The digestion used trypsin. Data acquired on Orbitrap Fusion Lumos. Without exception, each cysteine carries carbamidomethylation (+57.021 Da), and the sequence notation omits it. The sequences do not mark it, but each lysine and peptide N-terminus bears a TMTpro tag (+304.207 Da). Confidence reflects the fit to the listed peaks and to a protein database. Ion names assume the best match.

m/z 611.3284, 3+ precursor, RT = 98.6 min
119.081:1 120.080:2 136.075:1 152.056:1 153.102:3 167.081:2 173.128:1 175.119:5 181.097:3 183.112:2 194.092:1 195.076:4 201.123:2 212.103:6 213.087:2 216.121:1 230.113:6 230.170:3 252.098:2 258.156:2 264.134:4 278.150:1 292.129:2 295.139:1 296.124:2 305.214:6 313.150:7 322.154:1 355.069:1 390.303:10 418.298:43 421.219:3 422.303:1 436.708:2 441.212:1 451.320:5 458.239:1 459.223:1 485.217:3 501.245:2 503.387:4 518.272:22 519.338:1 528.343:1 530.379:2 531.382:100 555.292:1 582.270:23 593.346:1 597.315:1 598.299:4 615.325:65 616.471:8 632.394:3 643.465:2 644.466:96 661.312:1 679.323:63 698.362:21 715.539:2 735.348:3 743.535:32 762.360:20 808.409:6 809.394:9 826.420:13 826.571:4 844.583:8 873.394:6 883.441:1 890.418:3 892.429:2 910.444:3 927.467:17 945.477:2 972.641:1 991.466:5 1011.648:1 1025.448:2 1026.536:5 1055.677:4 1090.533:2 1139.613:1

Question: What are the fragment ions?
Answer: b2 at 531.382; b3 at 644.466; y5-CH4SO at 615.325; y5 at 679.323; b1 at 418.298; b4 at 743.535; y4 at 582.270; y4-CH4SO at 518.272; y6-H3PO4 at 762.360; a1 at 390.303; a3 at 616.471; b5 at 844.583; tag ion at 305.214; int TQ at 230.113; int TQ-H2O at 212.103; y8-H3PO4 at 991.466; y1 at 175.119; b7-H3PO4 at 1055.677; b5-H2O at 826.571; a2 at 503.387; y3-CH4SO at 421.219; y7-H3PO4 at 890.418; y3 at 485.217; a4 at 715.539; int VT at 201.123; int VT-H2O at 183.112; y8-CH4SO at 1025.448; y9-H3PO4 at 1090.533; y2-CH4SO at 258.156; imm. Y at 136.075; b6 at 972.641; int VT-CO at 173.128; y2 at 322.154

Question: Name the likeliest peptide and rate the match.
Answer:
1) ILIVTQT[Phospho]PPYM[Oxidation]R (high, 99%)

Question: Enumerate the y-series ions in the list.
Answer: y1, y2, y3, y4 and y5.

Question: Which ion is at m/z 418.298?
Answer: m/z 418.298 is b1: the first residue (I), charge 1+.

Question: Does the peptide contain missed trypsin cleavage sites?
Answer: Zero missed sites.

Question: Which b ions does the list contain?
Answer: b1, b2, b3, b4, b5 and b6.